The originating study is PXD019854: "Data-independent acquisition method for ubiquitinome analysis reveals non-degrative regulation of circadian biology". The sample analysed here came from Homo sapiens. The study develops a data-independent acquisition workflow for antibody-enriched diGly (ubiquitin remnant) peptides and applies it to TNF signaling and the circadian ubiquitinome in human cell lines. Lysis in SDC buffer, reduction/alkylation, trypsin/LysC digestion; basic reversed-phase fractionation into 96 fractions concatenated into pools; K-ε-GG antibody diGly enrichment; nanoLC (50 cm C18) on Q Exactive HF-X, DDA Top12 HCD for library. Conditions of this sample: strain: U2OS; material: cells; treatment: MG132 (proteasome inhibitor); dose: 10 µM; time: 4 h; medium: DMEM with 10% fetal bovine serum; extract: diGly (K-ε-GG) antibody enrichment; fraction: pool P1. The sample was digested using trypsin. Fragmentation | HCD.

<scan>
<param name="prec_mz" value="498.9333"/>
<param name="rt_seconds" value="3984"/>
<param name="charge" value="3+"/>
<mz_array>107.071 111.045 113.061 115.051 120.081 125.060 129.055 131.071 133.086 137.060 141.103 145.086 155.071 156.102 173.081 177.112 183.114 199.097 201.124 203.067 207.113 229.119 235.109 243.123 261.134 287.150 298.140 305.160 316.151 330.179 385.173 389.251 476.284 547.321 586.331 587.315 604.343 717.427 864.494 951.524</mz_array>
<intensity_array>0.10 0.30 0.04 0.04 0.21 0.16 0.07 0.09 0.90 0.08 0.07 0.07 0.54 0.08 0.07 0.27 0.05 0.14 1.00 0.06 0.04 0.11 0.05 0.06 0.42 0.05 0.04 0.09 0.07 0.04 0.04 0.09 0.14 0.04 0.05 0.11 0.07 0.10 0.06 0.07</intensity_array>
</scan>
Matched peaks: 120.081: imm(F), 201.124: a2, 229.119: b2, 298.140: b3-H2O, 316.151: b3, 389.251: y2, 476.284: y3, 586.331: y4-H2O, 587.315: y4-NH3, 604.343: y4, 717.427: y5, 864.494: y6, 951.524: y7
Sequence: DISDISFIQSK(gg)K
Conf.: 90%
Competing matches: DISDISFIQSKK(gg) (prob. 5%)
The peaks do not settle the modification site.
Formula: C65H107N17O23 | Theoretical neutral mass: 1493.7726 Da | Precursor mass error: +3.7 ppm | Explained intensity: 35% | Protein: Centrosome-associated protein ALMS1 (ALMS1, Q8TCU4) | Location: 2288-2299 | Protein's organism: Homo sapiens | Neutral mass: 1493.778 Da | Order not fixed by the main ion series: D1-I2, D4-I5, K11-K12